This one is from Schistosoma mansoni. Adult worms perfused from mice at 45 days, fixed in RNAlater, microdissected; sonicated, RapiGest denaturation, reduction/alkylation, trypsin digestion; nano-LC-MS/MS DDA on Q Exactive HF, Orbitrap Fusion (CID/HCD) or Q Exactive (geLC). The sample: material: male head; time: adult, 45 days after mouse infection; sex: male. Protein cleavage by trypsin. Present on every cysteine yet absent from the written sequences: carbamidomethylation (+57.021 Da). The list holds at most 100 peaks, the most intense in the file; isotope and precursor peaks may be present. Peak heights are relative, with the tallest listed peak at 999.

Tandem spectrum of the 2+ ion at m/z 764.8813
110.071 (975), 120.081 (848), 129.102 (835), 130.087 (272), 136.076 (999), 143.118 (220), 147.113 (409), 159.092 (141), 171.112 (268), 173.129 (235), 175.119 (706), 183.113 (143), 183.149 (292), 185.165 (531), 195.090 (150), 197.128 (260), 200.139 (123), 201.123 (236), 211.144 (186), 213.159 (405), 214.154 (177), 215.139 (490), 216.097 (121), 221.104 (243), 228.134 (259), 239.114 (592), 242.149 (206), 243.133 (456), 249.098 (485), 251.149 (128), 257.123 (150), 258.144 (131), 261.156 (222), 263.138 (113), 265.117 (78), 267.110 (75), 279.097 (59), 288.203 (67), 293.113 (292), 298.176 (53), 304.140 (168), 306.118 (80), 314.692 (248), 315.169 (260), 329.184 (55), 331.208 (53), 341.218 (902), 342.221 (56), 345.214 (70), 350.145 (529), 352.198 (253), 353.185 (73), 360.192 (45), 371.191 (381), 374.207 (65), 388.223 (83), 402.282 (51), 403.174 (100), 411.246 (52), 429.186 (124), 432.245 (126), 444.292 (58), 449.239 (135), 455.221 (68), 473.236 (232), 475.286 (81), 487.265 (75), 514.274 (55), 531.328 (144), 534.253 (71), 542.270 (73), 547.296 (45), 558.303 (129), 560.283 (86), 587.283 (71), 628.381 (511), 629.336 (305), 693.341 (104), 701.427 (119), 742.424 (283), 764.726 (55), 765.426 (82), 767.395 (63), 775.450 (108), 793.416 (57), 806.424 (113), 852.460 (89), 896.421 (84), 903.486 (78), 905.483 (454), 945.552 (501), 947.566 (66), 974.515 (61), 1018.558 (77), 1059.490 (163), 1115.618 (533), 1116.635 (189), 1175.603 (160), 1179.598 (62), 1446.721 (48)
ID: IEQVYEYESGLAK
Confidence: 0.90
PTMs: none | Calculated monoisotopic mass: 1527.7457 Da | Bonds covered: 7 of 12
Identified fragments:
mz,ion
136.076,imm Y
129.102,y1-H2O
215.139,a2
243.133,b2
147.113,y1
371.191,b3
130.087,y1-NH3
201.123,y2-NH3
1059.490,y9
200.139,y2-H2O
896.421,y8
475.286,y5
353.185,b3-H2O
767.395,y7